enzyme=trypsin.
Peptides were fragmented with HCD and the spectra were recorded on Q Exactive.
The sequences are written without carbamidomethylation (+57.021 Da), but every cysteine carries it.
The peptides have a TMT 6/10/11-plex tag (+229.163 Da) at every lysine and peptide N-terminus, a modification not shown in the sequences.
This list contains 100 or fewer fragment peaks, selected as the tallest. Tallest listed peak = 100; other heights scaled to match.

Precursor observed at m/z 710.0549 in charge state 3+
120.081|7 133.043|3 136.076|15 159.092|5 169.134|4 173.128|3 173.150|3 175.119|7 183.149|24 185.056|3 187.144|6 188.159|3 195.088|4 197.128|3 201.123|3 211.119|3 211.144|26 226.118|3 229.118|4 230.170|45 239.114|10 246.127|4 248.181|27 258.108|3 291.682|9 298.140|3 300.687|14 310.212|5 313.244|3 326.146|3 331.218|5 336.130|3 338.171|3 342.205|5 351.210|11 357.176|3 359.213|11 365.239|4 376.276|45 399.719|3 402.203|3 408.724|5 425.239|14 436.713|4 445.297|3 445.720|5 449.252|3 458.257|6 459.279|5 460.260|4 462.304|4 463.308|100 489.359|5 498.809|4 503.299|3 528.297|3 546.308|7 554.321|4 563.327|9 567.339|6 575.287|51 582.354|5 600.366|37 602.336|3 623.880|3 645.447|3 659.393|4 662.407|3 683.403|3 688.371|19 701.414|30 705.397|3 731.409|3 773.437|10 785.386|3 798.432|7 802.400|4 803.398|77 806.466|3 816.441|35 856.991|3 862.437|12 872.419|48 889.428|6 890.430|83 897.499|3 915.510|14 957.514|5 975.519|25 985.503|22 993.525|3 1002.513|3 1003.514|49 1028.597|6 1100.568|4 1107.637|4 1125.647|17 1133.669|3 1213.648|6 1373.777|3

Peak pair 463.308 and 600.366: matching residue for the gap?
Between the peaks lies a gap of 137.058, matching histidine (H), for which the residue mass is 137.059.

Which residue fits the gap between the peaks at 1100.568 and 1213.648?
The residue matching the gap of 113.080 is leucine or isoleucine (L/I), residue mass 113.084.

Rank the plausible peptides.
ETN[Deamidated]LDSLPLVDTHSK
How sure: very high, 99%
Alternatives: none found

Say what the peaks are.
| m/z | ion |
|---|---|
| 376.276 | y_1 |
| 463.308 | y_2 |
| 600.366 | y_3 |
| 300.687 | y_3²⁺ |
| 701.414 | y_4 |
| 351.210 | y_4²⁺ |
| 816.441 | y_5 |
| 408.724 | y_5²⁺ |
| 915.510 | y_6 |
| 458.257 | y_6²⁺ |
| 1028.597 | y_7 |
| 1125.647 | y_8 |
| 563.327 | y_8²⁺ |
| 359.213 | b_1 |
| 460.260 | b_2 |
| 575.287 | b_3 |
| 688.371 | b_4 |
| 803.398 | b_5 |
| 890.430 | b_6 |
| 1003.514 | b_7 |
| 1100.568 | b_8 |
| 1213.648 | b_9 |
| 445.297 | y_2-H2O |
| 582.354 | y_3-H2O |
| 291.682 | y_3-H2O²⁺ |
| 683.403 | y_4-H2O |
| 342.205 | y_4-H2O²⁺ |
| 798.432 | y_5-H2O |
| 399.719 | y_5-H2O²⁺ |
| 897.499 | y_6-H2O |
| 449.252 | y_6-H2O²⁺ |
| 1107.637 | y_8-H2O |
| 554.321 | y_8-H2O²⁺ |
| 785.386 | b_5-H2O |
| 872.419 | b_6-H2O |
| 985.503 | b_7-H2O |
| 331.218 | a_1 |
| 862.437 | a_6 |
| 975.519 | a_7 |
| 173.128 | int. SL-CO |
| 183.149 | int. LP-CO |
| 201.123 | int. SL |
| 211.119 | int. TH-CO |
| 211.144 | int. LP |
| 229.118 | int. N[Deamidated]L |
| 239.114 | int. TH |
| 310.212 | int. PLV |
| 326.146 | int. THS |
| 425.239 | int. PLVD |
| 230.170 | whole tag |

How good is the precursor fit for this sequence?
Computed m/z 710.0561, giving -1.7 ppm error.

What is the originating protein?
Vimentin (VIM, P08670), residues 425 to 439.

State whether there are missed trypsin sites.
It has none.